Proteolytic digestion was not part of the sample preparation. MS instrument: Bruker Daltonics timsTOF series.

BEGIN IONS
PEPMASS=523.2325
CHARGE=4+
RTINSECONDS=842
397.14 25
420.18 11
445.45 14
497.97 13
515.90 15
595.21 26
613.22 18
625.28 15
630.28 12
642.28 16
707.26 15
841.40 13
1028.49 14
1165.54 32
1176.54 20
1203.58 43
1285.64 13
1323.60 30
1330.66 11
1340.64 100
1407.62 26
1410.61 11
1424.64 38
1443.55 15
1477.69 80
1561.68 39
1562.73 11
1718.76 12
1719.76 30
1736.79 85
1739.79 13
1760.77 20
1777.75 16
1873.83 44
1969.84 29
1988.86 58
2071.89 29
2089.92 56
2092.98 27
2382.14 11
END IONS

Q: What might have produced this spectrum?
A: TDHGSDHHYRGKRDDFF - confident, 99%

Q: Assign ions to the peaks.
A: internal-DHGS (397.14); y16⁴⁺ (497.97); b6-H2O (595.21); b6 (613.22); y15³⁺ (625.28); b16³⁺ (642.28); y9 (1203.58); y10-NH3 (1323.60); y10 (1340.64); y11 (1477.69); y14-H2O (1718.76); y14-NH3 (1719.76); y14 (1736.79); b15 (1777.75); y15 (1873.83); y16 (1988.86); precursor (2089.92)